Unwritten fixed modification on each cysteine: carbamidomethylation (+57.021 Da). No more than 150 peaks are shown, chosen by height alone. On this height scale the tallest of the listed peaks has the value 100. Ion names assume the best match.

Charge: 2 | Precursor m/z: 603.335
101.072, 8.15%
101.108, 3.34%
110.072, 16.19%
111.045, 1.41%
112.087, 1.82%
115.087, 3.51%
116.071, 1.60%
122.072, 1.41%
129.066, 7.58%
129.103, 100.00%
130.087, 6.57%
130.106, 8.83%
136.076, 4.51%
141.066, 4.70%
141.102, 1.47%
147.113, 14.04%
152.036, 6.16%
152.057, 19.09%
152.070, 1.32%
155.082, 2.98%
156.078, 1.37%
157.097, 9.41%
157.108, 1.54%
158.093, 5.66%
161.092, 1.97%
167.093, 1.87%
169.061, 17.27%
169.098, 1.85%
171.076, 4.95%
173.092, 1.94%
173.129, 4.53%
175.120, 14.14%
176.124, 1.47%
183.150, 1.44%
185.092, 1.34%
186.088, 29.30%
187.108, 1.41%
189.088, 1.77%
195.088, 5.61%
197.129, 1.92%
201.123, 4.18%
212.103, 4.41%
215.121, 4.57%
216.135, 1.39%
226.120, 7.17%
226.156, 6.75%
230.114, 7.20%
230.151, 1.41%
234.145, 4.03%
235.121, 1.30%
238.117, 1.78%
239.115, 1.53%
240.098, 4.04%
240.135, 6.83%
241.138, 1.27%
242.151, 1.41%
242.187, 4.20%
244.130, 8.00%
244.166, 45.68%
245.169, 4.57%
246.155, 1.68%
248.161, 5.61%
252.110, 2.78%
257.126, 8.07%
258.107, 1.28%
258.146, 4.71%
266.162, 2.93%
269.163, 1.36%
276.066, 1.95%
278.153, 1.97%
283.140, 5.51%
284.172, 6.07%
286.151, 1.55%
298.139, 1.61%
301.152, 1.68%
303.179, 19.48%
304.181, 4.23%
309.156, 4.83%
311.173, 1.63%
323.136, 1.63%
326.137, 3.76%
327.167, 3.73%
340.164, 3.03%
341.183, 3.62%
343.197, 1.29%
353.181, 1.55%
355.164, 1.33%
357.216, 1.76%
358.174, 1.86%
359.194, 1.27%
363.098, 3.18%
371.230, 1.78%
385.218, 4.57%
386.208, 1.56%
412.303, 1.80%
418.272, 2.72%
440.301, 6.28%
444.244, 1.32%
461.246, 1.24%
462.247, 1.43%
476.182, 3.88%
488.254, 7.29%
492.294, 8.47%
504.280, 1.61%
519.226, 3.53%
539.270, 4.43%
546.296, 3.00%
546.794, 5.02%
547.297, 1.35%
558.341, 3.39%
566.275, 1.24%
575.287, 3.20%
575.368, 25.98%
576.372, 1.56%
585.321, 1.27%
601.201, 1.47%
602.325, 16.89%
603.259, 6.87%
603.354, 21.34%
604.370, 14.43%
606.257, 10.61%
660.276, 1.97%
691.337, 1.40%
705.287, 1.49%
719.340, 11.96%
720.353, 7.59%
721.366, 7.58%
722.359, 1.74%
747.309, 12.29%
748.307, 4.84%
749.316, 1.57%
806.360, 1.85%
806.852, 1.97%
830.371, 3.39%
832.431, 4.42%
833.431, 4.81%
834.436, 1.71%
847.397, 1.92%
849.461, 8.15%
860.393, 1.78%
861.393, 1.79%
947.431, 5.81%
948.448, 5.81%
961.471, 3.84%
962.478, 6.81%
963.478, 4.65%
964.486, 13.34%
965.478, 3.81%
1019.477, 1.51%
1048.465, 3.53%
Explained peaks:
y1: 175.120
y8: 964.486
y4: 492.294
y7: 849.461
y6: 721.366
y1-NH3: 158.093
y9(2+): 546.794
y7-NH3: 832.431
b2: 242.187
imm K: 101.108
imm R-NH3: 112.087
b3: 357.216
y2: 246.155
y1-H2O: 157.108
y1 M+1: 176.124
y9(2+) M+1: 547.297
Best hit: IKDKNDFVAR (prob. 90%)
Modifications: none; Matched intensity: 10%; Bond coverage: 7 of 9; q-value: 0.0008; Source protein: DNA-directed RNA polymerase subunit (NCU01638, F5HFM2); Protein positions: 1483-1492; Neutral mass: 1204.655 Da; Order not fixed by the main ion series: N5-D6, F7-V8

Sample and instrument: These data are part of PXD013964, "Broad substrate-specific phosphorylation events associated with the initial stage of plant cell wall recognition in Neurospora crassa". Sample species: Neurospora crassa. Sample details: strain: FGSC 2489; genotype: wild type; medium: Vogel's salts, pre-grown on 2% sucrose; treatment: D-xylose; dose: 2 mM; time: 2 minute. For digestion, trypsin was used. Measured on Q Exactive.